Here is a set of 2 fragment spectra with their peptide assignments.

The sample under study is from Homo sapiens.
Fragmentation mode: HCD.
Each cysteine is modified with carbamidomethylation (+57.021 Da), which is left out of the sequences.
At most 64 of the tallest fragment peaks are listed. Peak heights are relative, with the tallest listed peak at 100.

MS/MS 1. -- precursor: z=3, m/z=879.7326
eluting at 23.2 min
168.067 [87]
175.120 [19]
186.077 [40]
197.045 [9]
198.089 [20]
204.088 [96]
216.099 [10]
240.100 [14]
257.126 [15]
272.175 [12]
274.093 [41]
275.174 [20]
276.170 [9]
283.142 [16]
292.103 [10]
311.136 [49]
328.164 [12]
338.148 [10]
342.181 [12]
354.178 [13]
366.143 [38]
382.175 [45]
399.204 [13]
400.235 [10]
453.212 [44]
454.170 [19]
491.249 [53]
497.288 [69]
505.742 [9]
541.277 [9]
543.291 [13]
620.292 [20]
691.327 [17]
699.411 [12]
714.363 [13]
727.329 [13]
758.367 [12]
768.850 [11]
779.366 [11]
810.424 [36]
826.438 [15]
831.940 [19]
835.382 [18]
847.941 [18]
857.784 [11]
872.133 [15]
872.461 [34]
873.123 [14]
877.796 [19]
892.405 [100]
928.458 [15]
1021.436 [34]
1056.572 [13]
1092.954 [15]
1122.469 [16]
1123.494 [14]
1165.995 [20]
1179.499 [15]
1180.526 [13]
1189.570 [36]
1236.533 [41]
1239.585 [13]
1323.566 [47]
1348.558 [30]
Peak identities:
mz,ion
275.174,y(3) +GAK
491.249,y(5) +SE
620.292,y(6) +E
691.327,y(7) +A
835.382,y(9) +GS
892.405,y(10) +G
1021.436,y(11) +E
1122.469,y(12) +T
1179.499,y(13) +G
1236.533,y(14) +G
1323.566,y(15) +S
257.126,b(3) +QGA
328.164,b(4) +A
399.204,b(5) +A
541.277,b(7) +AA
240.100,b(3)-17
311.136,b(4)-17
382.175,b(5)-17
453.212,b(6)-17
198.089,internal AGS-18
216.099,internal AGS
Peptide: QGAAAAAGSGAGTGGGTASGGTEGGSAESEGAK, strong
Molecular formula: C101H165N35O48 | Order not fixed by the main ion series: Q1-A3, G8-A18, G25-S26, S29-E30, G31-K33

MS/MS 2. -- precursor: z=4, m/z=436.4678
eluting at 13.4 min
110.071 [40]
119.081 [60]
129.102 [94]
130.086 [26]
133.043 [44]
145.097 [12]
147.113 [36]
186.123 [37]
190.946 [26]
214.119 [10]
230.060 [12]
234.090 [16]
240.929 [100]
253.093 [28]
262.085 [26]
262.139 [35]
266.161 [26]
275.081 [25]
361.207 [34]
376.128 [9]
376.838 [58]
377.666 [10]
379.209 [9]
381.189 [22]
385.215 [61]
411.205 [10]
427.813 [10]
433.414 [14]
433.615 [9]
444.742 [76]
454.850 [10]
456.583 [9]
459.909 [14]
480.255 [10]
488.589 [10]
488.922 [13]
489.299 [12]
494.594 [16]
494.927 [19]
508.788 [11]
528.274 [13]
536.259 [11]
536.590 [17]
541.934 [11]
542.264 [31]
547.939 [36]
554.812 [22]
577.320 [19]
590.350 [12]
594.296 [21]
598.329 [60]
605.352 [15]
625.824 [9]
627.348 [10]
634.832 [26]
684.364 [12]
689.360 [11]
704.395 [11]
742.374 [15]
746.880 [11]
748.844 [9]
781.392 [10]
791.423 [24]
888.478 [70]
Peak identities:
mz,ion
147.113,y(1) +K
262.139,y(2) +D
361.207,y(3) +V
489.299,y(4) +K
590.350,y(5) +T
704.395,y(6) +N
791.423,y(7) +S
888.478,y(8) +P
444.742,y(8)^2
508.788,y(9)^2 +K
577.320,y(10)^2 +H
385.215,y(10)^3
634.832,y(11)^2 +D
684.364,y(12)^2 +V
456.583,y(12)^3
494.594,y(13)^3 +N
547.939,y(14)^3 +C
411.205,y(14)^4
262.085,b(2) +TC
376.128,b(3) +N
129.102,y(1)-18
130.086,y(1)-17
625.824,y(11)-18^2
234.090,a(2)
381.189,internal DHK
480.255,internal VDHK
528.274,internal PSNTK
627.348,internal PSNTKV
110.071,imm. H
133.043,imm. C(cam)
494.927,y(13)^3 isotope
Peptide: TCNVDHKPSNTKVDK, very strong
Molecular formula: C71H119N23O26S | Order not fixed by the main ion series: none